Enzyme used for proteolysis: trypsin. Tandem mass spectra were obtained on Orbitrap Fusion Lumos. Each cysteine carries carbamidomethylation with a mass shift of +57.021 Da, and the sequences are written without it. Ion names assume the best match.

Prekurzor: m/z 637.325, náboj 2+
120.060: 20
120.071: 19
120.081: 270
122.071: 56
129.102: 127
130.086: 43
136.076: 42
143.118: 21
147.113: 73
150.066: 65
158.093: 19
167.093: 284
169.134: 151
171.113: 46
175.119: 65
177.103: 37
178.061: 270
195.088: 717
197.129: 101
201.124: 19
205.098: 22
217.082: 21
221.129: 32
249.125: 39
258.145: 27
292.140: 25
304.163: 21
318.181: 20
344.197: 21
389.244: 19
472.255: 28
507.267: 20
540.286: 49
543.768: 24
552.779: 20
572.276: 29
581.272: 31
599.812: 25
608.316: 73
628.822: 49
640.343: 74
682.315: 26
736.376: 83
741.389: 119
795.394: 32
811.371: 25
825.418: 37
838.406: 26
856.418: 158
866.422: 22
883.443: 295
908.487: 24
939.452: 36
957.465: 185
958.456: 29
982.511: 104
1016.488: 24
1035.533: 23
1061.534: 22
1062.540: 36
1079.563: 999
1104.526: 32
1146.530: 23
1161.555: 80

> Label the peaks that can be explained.
175.119 → y1 +R
507.267 → y4 +QFG
608.316 → y5 +T
736.376 → y6 +Q
883.443 → y7 +F
982.511 → y8 +V
1079.563 → y9 +P
540.286 → y9^2+
195.088 → b2 +GH
292.140 → b3 +P
158.093 → y1-NH3
866.422 → y7-NH3
1062.540 → y9-NH3
599.812 → y10-H2O^2+
167.093 → a2
169.134 → PV-CO internal
177.103 → FG-CO internal
197.129 → PV internal
205.098 → FG internal
344.197 → PVF internal
472.255 → PVFQ internal
120.081 → immonium F

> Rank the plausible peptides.
GHPVFQTQFGR
How sure: 99%

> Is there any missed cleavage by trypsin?
It has none.

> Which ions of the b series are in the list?
b2 and b3.

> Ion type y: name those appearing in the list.
y1, y4, y5, y6, y7, y8 and y9.

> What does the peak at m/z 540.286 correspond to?
The ion at m/z 540.286 is y9^2+, corresponding to the last 9 residues (PVFQTQFGR), charge 2+.